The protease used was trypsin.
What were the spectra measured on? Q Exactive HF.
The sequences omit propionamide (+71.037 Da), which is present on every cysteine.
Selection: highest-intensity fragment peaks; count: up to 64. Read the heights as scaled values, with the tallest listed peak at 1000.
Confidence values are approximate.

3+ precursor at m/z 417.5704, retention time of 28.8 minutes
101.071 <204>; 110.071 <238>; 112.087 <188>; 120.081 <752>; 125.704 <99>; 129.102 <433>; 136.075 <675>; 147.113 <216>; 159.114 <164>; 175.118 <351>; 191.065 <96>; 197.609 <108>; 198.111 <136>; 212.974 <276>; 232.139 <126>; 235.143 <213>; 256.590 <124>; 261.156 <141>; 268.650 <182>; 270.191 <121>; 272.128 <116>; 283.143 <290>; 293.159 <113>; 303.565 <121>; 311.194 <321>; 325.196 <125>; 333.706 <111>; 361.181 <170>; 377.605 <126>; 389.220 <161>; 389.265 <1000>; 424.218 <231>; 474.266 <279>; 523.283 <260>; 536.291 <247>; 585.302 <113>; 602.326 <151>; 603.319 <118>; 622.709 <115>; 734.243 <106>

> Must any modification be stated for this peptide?
None to report.

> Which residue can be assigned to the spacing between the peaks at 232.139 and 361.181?
Spacing 129.042 -> glutamate (E), residue mass 129.043.

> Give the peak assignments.
175.118 -> y(1) +R, 232.139 -> y(2) +G, 361.181 -> y(3) +E, 474.266 -> y(4) +L, 602.326 -> y(5) +Q, 536.291 -> b(4), 268.650 -> b(4)^2, 325.196 -> b(5)^2 +L, 389.220 -> b(6)^2 +Q, 585.302 -> y(5)-NH3, 101.071 -> Q immonium, 110.071 -> H immonium, 112.087 -> R-NH3 immonium

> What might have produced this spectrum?
HRELLQLEGR
Probability: 99%

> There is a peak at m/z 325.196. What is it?
The peak at m/z 325.196 is the ion b(5)^2, which here means the first 5 residues (HRELL), charge 2+.

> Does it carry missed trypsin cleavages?
Cleavage did not occur after R2; the total is 1.